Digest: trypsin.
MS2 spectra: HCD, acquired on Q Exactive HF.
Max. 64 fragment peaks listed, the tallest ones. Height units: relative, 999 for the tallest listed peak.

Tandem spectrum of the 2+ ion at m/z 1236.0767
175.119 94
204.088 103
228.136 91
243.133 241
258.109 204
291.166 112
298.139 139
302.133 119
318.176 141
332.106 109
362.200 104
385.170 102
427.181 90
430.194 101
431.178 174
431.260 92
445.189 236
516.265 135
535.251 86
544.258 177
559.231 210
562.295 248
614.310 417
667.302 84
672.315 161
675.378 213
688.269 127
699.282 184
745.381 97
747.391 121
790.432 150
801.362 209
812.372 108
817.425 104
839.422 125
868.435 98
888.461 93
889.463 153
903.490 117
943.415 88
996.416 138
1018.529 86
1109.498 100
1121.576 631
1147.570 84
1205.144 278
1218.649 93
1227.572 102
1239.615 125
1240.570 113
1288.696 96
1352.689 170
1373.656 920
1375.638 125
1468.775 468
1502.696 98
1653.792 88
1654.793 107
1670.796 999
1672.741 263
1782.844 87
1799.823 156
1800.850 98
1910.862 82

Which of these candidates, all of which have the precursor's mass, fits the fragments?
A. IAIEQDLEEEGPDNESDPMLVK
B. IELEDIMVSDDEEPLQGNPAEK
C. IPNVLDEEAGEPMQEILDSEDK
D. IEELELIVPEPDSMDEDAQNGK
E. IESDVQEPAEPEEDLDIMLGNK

E, namely IESDVQEPAEPEEDLDIMLGNK.

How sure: firm, 99%
Identified fragments:
* 1670.796 = y15
* 1373.656 = y12
* 562.295 = y5
* 243.133 = b2
* 445.189 = b4
* 675.378 = y6
* 801.362 = b7
* 258.109 = internal QE
* 699.282 = internal PEEDLD
* 544.258 = b5
* 431.178 = internal ESDV
* 672.315 = b6
* 1799.823 = y16
* 318.176 = y3
* 298.139 = internal EPA
* 516.265 = a5
* 302.133 = internal SDV
* 903.490 = y8
* 332.106 = internal ESD
* 1227.572 = parent-NH3++
* 430.194 = internal SDVQ
* 1502.696 = y13
* 431.260 = y4
* 427.181 = b4-H2O
* 1018.529 = y9
* 1147.570 = y10
* 1910.862 = y17-NH3